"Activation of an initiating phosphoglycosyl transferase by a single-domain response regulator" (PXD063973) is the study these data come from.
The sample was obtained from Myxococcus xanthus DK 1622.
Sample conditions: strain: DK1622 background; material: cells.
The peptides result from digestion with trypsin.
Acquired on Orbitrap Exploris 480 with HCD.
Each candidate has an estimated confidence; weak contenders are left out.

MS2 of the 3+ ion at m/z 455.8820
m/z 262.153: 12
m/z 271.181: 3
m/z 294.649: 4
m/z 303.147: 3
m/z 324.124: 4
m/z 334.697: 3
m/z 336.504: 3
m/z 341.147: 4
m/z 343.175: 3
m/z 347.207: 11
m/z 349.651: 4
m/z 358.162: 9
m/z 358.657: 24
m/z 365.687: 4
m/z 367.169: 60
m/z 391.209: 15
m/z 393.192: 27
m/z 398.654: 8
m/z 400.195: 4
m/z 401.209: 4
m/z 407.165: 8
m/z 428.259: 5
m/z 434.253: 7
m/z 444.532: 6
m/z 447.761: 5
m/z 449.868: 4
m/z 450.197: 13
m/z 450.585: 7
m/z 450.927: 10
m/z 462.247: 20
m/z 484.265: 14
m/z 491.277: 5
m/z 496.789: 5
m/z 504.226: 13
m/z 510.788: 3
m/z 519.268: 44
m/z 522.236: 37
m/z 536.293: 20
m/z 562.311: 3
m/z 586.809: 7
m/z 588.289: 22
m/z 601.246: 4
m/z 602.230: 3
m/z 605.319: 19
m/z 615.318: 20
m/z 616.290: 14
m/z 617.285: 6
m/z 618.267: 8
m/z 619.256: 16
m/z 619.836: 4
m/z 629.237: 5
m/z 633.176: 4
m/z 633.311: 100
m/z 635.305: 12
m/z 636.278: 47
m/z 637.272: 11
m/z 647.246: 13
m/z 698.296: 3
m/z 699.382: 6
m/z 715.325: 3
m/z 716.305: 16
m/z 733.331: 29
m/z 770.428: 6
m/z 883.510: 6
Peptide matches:
- RYAAGNPNEMSR | very strong, 99%
Precursor mass error: -1.0 ppm; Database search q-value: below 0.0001; Source protein: MJ0042 family finger-like domain/tetratricopeptide repeat protein (MXAN_1942, Q1DAZ3); Measured neutral mass: 1364.624 Da; Residues the ladder does not order: R1-A3, S11-R12
Labelled peaks: 262.153 is y2, 303.147 is b2-NH3, 341.147 is int. PNE, 358.162 is y6-H2O 2+, 358.657 is y6-NH3 2+, 365.687 is b7 2+, 367.169 is y6 2+, 391.209 is b3, 393.192 is y3, 434.253 is a4, 462.247 is b4, 491.277 is a5, 504.226 is y4-H2O, 519.268 is b5, 522.236 is y4, 605.319 is a6, 616.290 is b6-NH3, 618.267 is y5-H2O, 619.256 is y5-NH3, 633.311 is b6, 636.278 is y5, 715.325 is y6-H2O, 716.305 is y6-NH3, 733.331 is y6